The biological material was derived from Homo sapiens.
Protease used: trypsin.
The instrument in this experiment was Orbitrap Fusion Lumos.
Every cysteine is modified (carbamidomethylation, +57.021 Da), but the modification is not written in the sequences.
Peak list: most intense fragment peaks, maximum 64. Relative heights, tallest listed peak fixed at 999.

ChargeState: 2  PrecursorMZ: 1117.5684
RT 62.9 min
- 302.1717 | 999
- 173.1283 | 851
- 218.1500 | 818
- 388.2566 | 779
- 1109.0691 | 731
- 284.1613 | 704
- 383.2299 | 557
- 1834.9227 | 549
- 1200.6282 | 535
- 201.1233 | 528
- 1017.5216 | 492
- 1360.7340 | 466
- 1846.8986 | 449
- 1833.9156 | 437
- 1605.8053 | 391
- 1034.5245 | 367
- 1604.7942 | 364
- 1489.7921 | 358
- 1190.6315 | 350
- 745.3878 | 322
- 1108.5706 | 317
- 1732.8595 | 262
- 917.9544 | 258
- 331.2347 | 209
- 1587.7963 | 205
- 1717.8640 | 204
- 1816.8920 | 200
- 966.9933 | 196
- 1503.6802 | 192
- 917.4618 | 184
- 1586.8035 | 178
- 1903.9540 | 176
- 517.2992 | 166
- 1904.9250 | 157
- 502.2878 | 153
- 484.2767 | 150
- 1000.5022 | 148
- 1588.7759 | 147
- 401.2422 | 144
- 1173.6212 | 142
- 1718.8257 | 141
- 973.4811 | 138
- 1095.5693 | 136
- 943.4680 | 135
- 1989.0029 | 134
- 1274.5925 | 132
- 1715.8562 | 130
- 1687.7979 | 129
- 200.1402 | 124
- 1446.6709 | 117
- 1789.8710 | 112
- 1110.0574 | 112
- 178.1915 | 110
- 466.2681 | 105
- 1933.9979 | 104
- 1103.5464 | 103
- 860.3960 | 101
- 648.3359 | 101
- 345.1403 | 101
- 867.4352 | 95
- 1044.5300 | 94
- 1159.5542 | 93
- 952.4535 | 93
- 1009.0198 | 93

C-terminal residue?
Residue: lysine (K).

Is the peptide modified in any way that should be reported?
None to report.

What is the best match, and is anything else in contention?
SITVTQDEGIRPSTTMEGLAK
Confidence: confident
Alternative assignments: nothing close

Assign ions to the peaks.
b(3) at 302.1717, a(2) at 173.1283, y(2) at 218.1500, y(4) at 388.2566, prec-NH3²⁺ at 1109.0691, b(3)-H2O at 284.1613, b(4)-H2O at 383.2299, y(17)+i at 1834.9227, b(11) at 1200.6282, b(2) at 201.1233, y(19)²⁺ at 1017.5216, y(13) at 1360.7340, b(17) at 1846.8986, y(17) at 1833.9156, y(15)+i at 1605.8053, y(10) at 1034.5245, y(15) at 1604.7942, y(14) at 1489.7921, y(11) at 1190.6315, y(14)²⁺ at 745.3878, prec-H2O²⁺ at 1108.5706, y(16) at 1732.8595, y(3) at 331.2347, y(15)-NH3 at 1587.7963, b(16) at 1717.8640, y(17)-NH3 at 1816.8920, y(18)²⁺ at 966.9933, y(17)²⁺ at 917.4618, b(15) at 1586.8035, y(5) at 517.2992, b(5) at 502.2878, b(5)-H2O at 484.2767, b(19)-NH3²⁺ at 1000.5022, b(4) at 401.2422, b(18)-H2O²⁺ at 943.4680, y(16)-NH3 at 1715.8562, y(2)-H2O at 200.1402, y(6) at 648.3359, internal TQD at 345.1403, b(10) at 1044.5300, b(18)²⁺ at 952.4535

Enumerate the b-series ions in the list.
b2, b3, b4, b5, b10, b11, b15, b16, b17 and b18.